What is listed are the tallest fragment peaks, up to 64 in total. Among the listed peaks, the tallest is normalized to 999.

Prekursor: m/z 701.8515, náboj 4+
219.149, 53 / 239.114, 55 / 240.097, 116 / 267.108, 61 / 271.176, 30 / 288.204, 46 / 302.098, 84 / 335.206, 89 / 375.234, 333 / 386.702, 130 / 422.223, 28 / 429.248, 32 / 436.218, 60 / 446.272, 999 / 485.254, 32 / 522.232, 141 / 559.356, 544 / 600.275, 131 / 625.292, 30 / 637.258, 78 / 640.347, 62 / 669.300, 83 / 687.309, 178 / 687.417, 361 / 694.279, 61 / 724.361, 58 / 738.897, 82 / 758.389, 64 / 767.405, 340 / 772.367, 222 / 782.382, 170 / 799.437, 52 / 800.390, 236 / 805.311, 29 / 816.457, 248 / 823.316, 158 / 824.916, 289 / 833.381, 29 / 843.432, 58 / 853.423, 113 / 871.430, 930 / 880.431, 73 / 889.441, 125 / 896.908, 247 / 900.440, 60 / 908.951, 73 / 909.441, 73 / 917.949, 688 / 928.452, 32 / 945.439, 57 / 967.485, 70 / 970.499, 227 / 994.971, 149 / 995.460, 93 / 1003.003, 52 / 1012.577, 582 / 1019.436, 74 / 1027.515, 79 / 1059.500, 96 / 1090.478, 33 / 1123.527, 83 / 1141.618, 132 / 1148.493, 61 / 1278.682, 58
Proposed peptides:
1. VFTHDSIAVGEDGPTHEPVEQLASLR (near certain)
Modifications: none | Calculated mass: 2803.3777 Da | Share of listed intensity explained: 85% | Bonds covered: 21 of 25 | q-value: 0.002 | Neutral mass: 2803.377 Da | Specificity: one end was not made by the enzyme | Order not fixed by the main ion series: V1-F2, T3-H4, P14-T15, L25-R26
Fragment matches:
288.204 y2
375.234 y3
446.272 y4
559.356 y5
687.417 y6
816.457 y7
1012.577 y9
1141.618 y10
1278.682 y11
738.897 y13^2+
767.405 y14^2+
824.916 y15^2+
889.441 y16^2+
917.949 y17^2+
967.485 y18^2+
1003.003 y19^2+
853.423 y24^3+
485.254 b4
600.275 b5
687.309 b6
800.390 b7
871.430 b8
436.218 b8^2+
970.499 b9
1027.515 b10
896.908 b17^2+
945.439 b18^2+
994.971 b19^2+
1059.500 b20^2+
1123.527 b21^2+
271.176 y2-NH3
429.248 y4-NH3
335.206 y6-H2O^2+
799.437 y7-NH3
880.431 y16-H2O^2+
908.951 y17-H2O^2+
909.441 y17-NH3^2+
669.300 b6-H2O
782.382 b7-H2O
219.149 a2
843.432 a8
239.114 int(TH)
267.108 int(HE)
302.098 int(GED)

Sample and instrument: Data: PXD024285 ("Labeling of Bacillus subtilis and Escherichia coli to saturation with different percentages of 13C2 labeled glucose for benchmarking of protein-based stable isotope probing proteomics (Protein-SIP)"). Species listed for the study: Escherichia coli and Bacillus subtilis subsp. subtilis 6051-HGW. The sample: strain: ATCC 6051; material: cells; medium: Bacillus minimal medium with glucose; treatment: glucose-2-13C labeling; dose: 0% 13C2 glucose (natural abundance). Protein digestion was performed with trypsin. Instrument: Q Exactive Plus, HCD.